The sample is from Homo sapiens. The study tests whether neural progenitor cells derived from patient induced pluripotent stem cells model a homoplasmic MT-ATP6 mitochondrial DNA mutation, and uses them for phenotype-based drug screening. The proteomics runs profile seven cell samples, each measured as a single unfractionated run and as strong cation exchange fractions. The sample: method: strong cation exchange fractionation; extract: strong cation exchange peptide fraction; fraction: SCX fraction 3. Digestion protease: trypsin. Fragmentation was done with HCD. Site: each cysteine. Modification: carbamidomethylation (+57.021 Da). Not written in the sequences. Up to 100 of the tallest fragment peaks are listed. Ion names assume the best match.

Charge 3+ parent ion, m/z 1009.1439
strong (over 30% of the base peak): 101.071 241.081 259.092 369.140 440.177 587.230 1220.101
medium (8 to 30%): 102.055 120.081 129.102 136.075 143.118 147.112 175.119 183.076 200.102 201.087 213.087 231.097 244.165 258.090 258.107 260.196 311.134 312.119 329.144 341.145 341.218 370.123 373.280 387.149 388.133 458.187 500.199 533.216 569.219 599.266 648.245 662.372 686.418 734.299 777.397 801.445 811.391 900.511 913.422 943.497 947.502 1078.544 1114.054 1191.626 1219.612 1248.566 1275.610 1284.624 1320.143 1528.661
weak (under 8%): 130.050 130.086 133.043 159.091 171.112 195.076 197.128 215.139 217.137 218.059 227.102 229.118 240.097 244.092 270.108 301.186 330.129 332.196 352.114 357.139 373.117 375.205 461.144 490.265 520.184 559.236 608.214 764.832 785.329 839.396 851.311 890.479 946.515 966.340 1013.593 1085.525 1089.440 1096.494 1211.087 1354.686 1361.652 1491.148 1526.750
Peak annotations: 101.071: Imm-Q, 102.055: a1, 129.102: y1-H2O, 130.086: y1-NH3, 136.075: Imm-Y, 143.118: internal-VA-CO, 147.112: y1, 171.112: internal-VA, 183.076: internal-AE-H2O, 200.102: internal-QA, 201.087: internal-AE, 213.087: internal-PD, 227.102: internal-EP, 229.118: internal-EV, 231.097: a2, 240.097: internal-EQ-H2O, 241.081: b2-H2O, 258.107: internal-EQ, 259.092: b2, 260.196: y2, 270.108: internal-PDG, 301.186: internal-KTA, 311.134: internal-EQA-H2O, 329.144: internal-EQA, 369.140: b3-H2O, 370.123: b3-NH3, 373.280: y3, 387.149: b3, 440.177: b4-H2O, 458.187: b4, 500.199: internal-PDGTE, 559.236: a5, 569.219: b5-H2O, 587.230: b5, 599.266: internal-PDGTEV, 662.372: y6, 777.397: y7, 890.479: y8, 947.502: y9, 1078.544: y10, 1114.054: y21(2+), 1191.626: y11, 1211.087: y23-H2O(2+), 1220.101: y23(2+), 1275.610: y24-H2O(2+), 1284.624: y24(2+), 1320.143: y25(2+), 1354.686: y12
Proposed sequence: EEQAEPDGTEVADKTAYLMGLN[Deamidated]SSDLLK
Match confidence: 99%
Calculated monoisotopic mass: 3024.4121 Da
Share of listed intensity explained: 67%
Bond coverage: 15 of 27
Protein match: Myosin-3 (MYH3, P11055)
Observed mass: 3024.410 Da